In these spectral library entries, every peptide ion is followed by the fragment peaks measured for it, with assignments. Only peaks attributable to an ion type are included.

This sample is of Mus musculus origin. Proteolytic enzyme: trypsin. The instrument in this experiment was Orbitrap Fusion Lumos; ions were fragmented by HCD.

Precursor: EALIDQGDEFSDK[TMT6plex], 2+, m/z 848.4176
376.276/100 "y(1)"
201.087/94 "b(2)"
1026.494/82 "y(7)"
578.335/80 "y(3)"
725.403/67 "y(4)"
1269.579/64 "y(9)"
230.170/52 "tag ion"
854.445/46 "y(5)"
314.171/44 "b(3)"
1137.525/34 "y(8)-NH3"
491.303/30 "y(2)"
183.076/30 "b(2)-H2O"
173.092/29 "a(2)"
969.472/26 "y(6)"
1154.552/24 "y(8)"
836.435/19 "y(5)-H2O"
199.181/16 "internal LI-CO"
244.093/15 "internal DQ"
296.160/14 "b(3)-H2O"
342.202/10 "internal LID"
1136.540/10 "y(8)-H2O"
1382.662/9 "y(10)"
1008.482/9 "y(7)-H2O"
1251.568/8 "y(9)-H2O"
284.088/8 "internal GDE-H2O"
301.114/7 "internal DQG"
1252.556/7 "y(9)-NH3"
227.175/7 "internal LI"
245.076/5 "internal DE"
229.118/5 "internal ID"
120.081/5 "imm F"
185.128/4 "internal AL"
416.141/4 "internal DQGD"
707.392/4 "y(4)-H2O"
568.774/3 "y(8)-H2O++"
473.292/3 "y(2)-H2O"
157.133/3 "internal AL-CO"
227.066/3 "internal DE-H2O"
302.098/3 "internal GDE"
357.176/2 "internal IDQ"
951.461/2 "y(6)-H2O"
Chance of being right: 99%

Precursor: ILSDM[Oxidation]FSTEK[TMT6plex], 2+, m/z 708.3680
693.398/100 "y(4)"
840.466/61 "y(5)"
606.366/56 "y(3)"
376.276/42 "y(1)"
1125.561/35 "y(8)-CH4SO"
505.318/32 "y(2)"
199.180/31 "a(2)"
230.170/22 "tag ion"
350.102/18 "internal SDM[Oxidation]"
923.503/18 "y(6)-CH4SO"
227.175/15 "b(2)"
1038.530/13 "y(7)-CH4SO"
263.070/10 "internal DM[Oxidation]"
675.387/9 "y(4)-H2O"
316.150/6 "internal LSD"
267.116/6 "internal M[Oxidation]F-CO"
822.456/6 "y(5)-H2O"
332.091/6 "internal SDM[Oxidation]-H2O"
1189.559/5 "y(8)"
295.111/5 "internal M[Oxidation]F"
298.140/5 "internal LSD-H2O"
120.081/5 "imm F"
463.186/4 "internal LSDM[Oxidation]"
487.308/4 "y(2)-H2O"
987.501/4 "y(6)"
588.356/4 "y(3)-H2O"
497.171/3 "internal SDM[Oxidation]F"
429.235/3 "b(4)"
203.066/3 "internal SD"
410.138/3 "internal DM[Oxidation]F"
1238.647/3 "y(9)-CH4SO"
201.123/2 "internal LS"
1102.530/2 "y(7)"
314.207/2 "b(3)"
382.143/2 "internal M[Oxidation]FS"
Chance of being right: 99%

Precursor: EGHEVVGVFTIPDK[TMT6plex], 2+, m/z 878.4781
588.355/100 "y(3)"
376.276/48 "y(1)"
324.130/46 "b(3)"
453.173/45 "b(4)"
552.241/26 "b(5)"
435.162/22 "b(4)-H2O"
306.120/21 "b(3)-H2O"
230.170/19 "tag ion"
425.178/14 "a(4)"
701.439/11 "y(4)"
267.109/11 "internal HE"
524.246/10 "a(5)"
534.231/10 "b(5)-H2O"
708.331/9 "b(7)"
802.486/8 "y(5)"
949.555/8 "y(6)"
1105.644/8 "y(8)"
651.309/5 "b(6)"
348.167/5 "internal HEV-H2O"
423.198/5 "internal GHEV"
249.098/4 "internal HE-H2O"
195.088/4 "internal GH"
239.114/4 "internal HE-CO"
366.177/4 "internal HEV"
491.303/4 "y(2)"
120.081/3 "imm F"
296.135/3 "a(3)"
1204.714/3 "y(9)"
807.398/3 "b(8)"
680.336/3 "a(7)"
405.213/3 "internal GVFT"
1049.625/3 "y(7) iso1"
633.300/3 "b(6)-H2O"
1048.622/2 "y(7)"
690.321/2 "b(7)-H2O"
570.344/2 "y(3)-H2O"
256.165/2 "internal VVG"
623.315/2 "a(6)"
Chance of being right: 99%

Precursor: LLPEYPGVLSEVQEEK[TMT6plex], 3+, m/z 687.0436
634.361/100 "y(3)"
505.319/81 "y(2)"
376.276/74 "y(1)"
762.420/74 "y(4)"
227.103/54 "internal PE"
643.309/50 "internal PEYPGV"
745.393/45 "y(4)-NH3"
390.166/42 "internal PEY"
254.150/34 "internal PGV"
199.181/29 "a(2)"
861.488/27 "y(5)"
230.170/24 "tag ion"
367.234/22 "internal PGVL"
1077.562/21 "y(7)"
372.708/19 "y(4)-H2O++"
544.241/18 "internal PEYPG"
744.408/17 "y(4)-H2O"
616.349/15 "y(3)-H2O"
155.081/15 "internal PG"
487.308/15 "y(2)-H2O"
199.108/14 "internal PE-CO"
583.309/13 "internal PGVLSE"
1190.646/12 "y(8)"
217.082/12 "internal SE"
990.530/10 "y(6)"
183.113/10 "internal LS-H2O"
227.175/8 "b(2)"
869.477/7 "b(8)"
228.134/7 "internal VQ"
199.071/7 "internal SE-H2O"
312.155/6 "internal LSE-H2O"
258.109/6 "internal QE"
1443.787/6 "y(11)"
201.123/6 "internal LS"
503.251/6 "internal LPEY"
318.145/5 "internal YPG"
454.266/5 "internal PGVLS"
330.166/5 "internal LSE"
136.076/5 "imm Y"
1059.551/4 "y(7)-H2O"
Chance of being right: 99%

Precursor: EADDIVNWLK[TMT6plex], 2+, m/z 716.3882
489.360/100 "y(2)"
789.482/99 "y(4)"
376.276/92 "y(1)"
888.550/68 "y(5)"
675.439/65 "y(3)"
413.131/37 "b(4)-H2O"
431.141/31 "b(4)"
298.104/25 "b(3)-H2O"
230.170/23 "tag ion"
516.230/17 "a(5)"
772.456/16 "y(4)-NH3"
302.099/15 "internal ADD"
183.076/13 "b(2)-H2O"
231.061/13 "internal DD"
871.524/11 "y(5)-NH3"
201.123/10 "internal DI-CO"
229.118/8 "internal DI"
544.225/8 "b(5)"
344.146/8 "internal DDI"
173.092/7 "a(2)"
201.087/6 "b(2)"
273.135/6 "internal NW-CO"
159.092/6 "imm W"
1001.634/6 "y(6)"
526.215/5 "b(5)-H2O"
415.183/5 "internal ADDI"
301.130/5 "internal NW"
316.114/5 "b(3)"
214.119/4 "internal VN"
400.198/4 "internal VNW"
1116.660/2 "y(7)"
658.413/2 "y(3)-NH3"
203.066/2 "internal DD-CO"
643.293/2 "b(6)"
Chance of being right: 99%